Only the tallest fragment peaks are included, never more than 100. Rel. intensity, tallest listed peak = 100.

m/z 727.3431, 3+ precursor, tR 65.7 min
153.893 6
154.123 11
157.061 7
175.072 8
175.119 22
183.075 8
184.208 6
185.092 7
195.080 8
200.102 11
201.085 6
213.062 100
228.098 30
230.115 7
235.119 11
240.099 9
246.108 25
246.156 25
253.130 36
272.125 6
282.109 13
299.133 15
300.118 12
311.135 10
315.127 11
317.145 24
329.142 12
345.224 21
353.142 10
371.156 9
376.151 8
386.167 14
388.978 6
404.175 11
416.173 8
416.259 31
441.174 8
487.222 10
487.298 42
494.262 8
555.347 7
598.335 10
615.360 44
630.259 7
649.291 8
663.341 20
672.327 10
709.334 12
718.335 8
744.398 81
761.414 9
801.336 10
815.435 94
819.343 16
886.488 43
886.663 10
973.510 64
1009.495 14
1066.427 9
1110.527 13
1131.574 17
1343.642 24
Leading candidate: SSAASTSGSTPDSASAAEQAAVAR
Confidence in the match: firm, 99%
Mods: none
Formula: C85H142N28O39
Calculated monoisotopic mass: 2178.9989 Da
Explained intensity: 61%
Cleavages seen: 15 of 23
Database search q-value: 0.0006
Taxon: Chlamydomonas reinhardtii
Neutral mass: 2179.007 Da
Residues whose order the peaks leave open: T6-T10, P11-D12, S13-A14, S15-A16
Assignments:
mz,ion
157.061,b2-H2O
175.072,b2
175.119,y1
183.075,internal-AE-H2O
200.102,internal-QA
201.085,internal-AE
228.098,b3-H2O
230.115,internal-SAA
246.108,b3
246.156,y2
272.125,internal-AAE
282.109,internal-PDS-H2O
299.133,b4-H2O
300.118,internal-PDS
317.145,b4
345.224,y3
371.156,internal-PDSA
386.167,b5-H2O
404.175,b5
416.259,y4
487.298,y5
598.335,y6-NH3
615.360,y6
672.327,y14^2+
744.398,y7
815.435,y8
819.343,b10-H2O
973.510,y10
1131.574,y12
1343.642,y14

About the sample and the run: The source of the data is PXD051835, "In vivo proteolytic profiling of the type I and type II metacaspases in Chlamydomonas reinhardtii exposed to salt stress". Organism: Chlamydomonas reinhardtii. Cell lysis, protein N-termini and lysines butyrylated with light (wild type) or heavy 13C4 (mutant) NHS-butyrate, 1:1 mixing, ArgC-like trypsin digestion, SCX N-terminal peptide enrichment, methionine oxidation; nanoLC C18, Q Exactive HF DDA top-8. Digestion enzyme: trypsin. Measured on Q Exactive HF.